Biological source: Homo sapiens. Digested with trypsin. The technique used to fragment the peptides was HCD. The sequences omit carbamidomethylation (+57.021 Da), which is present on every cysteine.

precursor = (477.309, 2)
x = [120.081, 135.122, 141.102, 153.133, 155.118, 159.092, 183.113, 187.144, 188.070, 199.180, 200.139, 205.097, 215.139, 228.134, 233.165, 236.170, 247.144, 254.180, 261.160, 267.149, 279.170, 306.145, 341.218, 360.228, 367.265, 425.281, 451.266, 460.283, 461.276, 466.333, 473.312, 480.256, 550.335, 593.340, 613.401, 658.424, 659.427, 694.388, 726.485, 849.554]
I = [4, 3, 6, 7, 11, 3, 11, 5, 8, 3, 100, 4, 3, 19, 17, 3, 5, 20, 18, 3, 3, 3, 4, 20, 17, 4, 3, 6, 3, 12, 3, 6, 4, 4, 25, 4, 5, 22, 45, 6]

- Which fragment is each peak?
  m/z 120.081: imm F
m/z 135.122: y1-H2O+
m/z 153.133: y1+
m/z 187.144: int(IT-CO)
m/z 200.139: a2+
m/z 215.139: int(IT)
m/z 228.134: b2+
m/z 233.165: int(LF-CO)
m/z 236.170: y2-H2O+
m/z 247.144: int(FV)
m/z 254.180: y2+
m/z 261.160: int(LF)
m/z 341.218: b3+
m/z 360.228: int(LFV)
m/z 367.265: y3+
m/z 461.276: int(FVIT)
m/z 466.333: y4+
m/z 473.312: int(ILFV)
m/z 613.401: y5+
m/z 726.485: y6+

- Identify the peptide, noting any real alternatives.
    NILFVITK[+6.0201] | 99%